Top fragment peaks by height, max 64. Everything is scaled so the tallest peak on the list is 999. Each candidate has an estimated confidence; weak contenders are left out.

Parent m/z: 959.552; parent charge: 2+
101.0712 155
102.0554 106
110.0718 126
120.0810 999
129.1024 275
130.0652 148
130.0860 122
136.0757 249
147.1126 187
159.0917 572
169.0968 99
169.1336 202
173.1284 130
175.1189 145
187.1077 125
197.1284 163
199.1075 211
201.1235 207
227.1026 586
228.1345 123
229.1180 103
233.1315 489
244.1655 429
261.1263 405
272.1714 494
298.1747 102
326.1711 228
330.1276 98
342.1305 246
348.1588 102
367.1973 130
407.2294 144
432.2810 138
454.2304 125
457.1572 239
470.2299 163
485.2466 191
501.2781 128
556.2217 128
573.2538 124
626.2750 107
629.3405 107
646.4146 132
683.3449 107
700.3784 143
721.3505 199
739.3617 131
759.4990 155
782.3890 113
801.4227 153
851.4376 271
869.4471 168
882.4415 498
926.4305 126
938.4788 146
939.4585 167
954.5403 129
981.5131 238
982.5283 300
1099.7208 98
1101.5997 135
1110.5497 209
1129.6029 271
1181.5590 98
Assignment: M(ox)LSTEIQNLILTITLAK (prob. 90%)
Molecular formula: C85H152N20O27S
Explained intensity: 20%
Precursor neutral mass: 1917.089 Da
Order not shown by the fragments: M1-L2, T4-Q7, N8-I10, T12-I13, T14-A16
Fragment ions:
mz,ion
233.13,a2
261.13,b2
129.10,y1-H2O
201.12,y2-NH3
147.11,y1
197.13,b2-CH4SO
101.07,imm Q
759.50,y7
432.28,y4
646.41,y6
130.09,y1-NH3
102.06,imm E
348.16,b3
1099.72,y10

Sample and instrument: In terms of species, the sample is from Drosophila melanogaster. The proteins had been digested by trypsin. Instrument: Q Exactive, HCD.